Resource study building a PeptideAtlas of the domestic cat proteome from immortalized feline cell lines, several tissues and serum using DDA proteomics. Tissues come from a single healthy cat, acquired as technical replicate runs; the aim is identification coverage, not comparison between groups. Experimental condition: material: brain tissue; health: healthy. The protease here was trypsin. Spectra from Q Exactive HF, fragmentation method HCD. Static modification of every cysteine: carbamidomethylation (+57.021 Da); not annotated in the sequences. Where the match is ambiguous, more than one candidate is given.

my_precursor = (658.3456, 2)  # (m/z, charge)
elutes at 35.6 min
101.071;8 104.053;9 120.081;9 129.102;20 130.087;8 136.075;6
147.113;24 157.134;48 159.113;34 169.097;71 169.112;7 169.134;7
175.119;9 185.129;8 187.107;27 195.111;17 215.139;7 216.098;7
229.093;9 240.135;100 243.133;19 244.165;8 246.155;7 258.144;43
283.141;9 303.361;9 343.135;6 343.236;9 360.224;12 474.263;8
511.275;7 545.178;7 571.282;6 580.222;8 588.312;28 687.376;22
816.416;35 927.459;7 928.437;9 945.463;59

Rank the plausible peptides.
VSAIEEVNNNVK 99%

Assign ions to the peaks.
147.113 → y1
360.224 → y3
474.263 → y4
588.312 → y5
687.376 → y6
816.416 → y7
945.463 → y8
187.107 → b2
258.144 → b3
129.102 → y1-H2O
130.087 → y1-NH3
571.282 → y5-NH3
927.459 → y8-H2O
928.437 → y8-NH3
169.097 → b2-H2O
240.135 → b3-H2O
159.113 → a2
157.134 → internal AI-CO
185.129 → internal AI
215.139 → internal IE-CO
229.093 → internal NN
243.133 → internal IE
343.135 → internal NNN

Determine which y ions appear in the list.
y1, y3, y4, y5, y6, y7 and y8.

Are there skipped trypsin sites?
There are none.